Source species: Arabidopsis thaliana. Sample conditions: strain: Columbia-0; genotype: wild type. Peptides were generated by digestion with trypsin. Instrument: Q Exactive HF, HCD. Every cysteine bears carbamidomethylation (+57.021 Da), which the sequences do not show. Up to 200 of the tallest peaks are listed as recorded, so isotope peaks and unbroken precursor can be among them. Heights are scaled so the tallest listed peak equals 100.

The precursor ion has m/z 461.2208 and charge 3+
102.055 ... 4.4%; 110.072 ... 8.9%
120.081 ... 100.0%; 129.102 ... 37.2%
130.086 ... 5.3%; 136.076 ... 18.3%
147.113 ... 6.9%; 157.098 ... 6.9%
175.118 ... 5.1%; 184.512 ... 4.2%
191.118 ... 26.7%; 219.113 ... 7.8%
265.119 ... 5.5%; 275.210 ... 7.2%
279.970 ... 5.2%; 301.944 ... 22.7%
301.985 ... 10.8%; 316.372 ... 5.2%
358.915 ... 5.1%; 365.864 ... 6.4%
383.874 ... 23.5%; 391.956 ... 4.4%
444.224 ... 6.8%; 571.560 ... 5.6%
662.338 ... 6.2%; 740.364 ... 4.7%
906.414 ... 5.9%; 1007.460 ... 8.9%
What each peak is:
147.11 → y(1)+
275.21 → y(2)+
662.34 → y(5)+
906.41 → y(7)+
1007.46 → y(8)+
219.11 → b(2)+
129.10 → y(1)-H2O+
130.09 → y(1)-NH3+
191.12 → a(2)+
157.10 → int GV
102.06 → E immonium
120.08 → F immonium
Peptide: FAGVTDEEEEKK
Certainty: 99%
Mods: none
Monoisotopic mass: 1380.6409 Da
Mass error: -0.2 ppm
Explained intensity: 61%
Residues whose order the peaks leave open: F1-A2, G3-V4, D6-E7